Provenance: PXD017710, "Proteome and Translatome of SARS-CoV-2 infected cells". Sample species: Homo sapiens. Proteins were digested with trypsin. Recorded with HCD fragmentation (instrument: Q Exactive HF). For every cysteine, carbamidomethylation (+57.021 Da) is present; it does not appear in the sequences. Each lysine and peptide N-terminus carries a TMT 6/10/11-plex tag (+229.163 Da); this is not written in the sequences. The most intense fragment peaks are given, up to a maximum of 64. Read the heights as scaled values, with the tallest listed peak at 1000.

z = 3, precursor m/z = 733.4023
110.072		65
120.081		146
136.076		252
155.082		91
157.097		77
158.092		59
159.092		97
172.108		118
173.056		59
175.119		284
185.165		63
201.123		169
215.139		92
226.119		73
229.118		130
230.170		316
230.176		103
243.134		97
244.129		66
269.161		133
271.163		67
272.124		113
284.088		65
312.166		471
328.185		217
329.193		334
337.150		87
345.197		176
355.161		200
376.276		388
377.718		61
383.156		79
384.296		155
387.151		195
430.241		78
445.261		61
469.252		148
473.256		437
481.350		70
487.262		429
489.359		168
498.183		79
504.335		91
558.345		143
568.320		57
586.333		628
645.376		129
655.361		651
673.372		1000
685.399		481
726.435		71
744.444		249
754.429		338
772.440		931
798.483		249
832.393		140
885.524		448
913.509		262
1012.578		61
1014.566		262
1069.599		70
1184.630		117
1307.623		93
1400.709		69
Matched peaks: 155.082 int. PG, 157.097 int. GV, 158.092 y1-NH3, 173.056 int. N(deam)G, 175.119 y1, 201.123 int. LS, 215.139 int. LE-CO, 229.118 int. DI, 230.170 tag ion, 243.134 int. LE, 272.124 int. N(deam)GV, 312.166 y3-NH3, 328.185 int. VDI, 329.193 y3, 345.197 b1, 387.151 int. N(deam)GVD, 430.241 y4, 445.261 a2, 469.252 y5-H2O, 473.256 b2, 487.262 y5, 558.345 a3, 586.333 b3, 645.376 a4, 655.361 b4-H2O, 673.372 b4, 685.399 y7, 744.444 a5, 754.429 b5-H2O, 772.440 b5, 798.483 y8, 885.524 b6, 913.509 y9, 1012.578 y10, 1014.566 b7, 1069.599 y11, 1184.630 y12, 1400.709 b11
Rank 1: DQLSVLEN(deam)GVDIVVGTPGR
Estimated confidence: firm, 99%
Theoretical neutral mass: 2197.1793 Da
Error: +2.6 ppm
Share of listed intensity explained: 77%
Cleavages seen: 16 of 18
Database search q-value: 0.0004
Protein: ATP-dependent RNA helicase DDX1 (DDX1, Q92499)
Protein positions: 331-349
Species: Homo sapiens
Observed mass: 2197.185 Da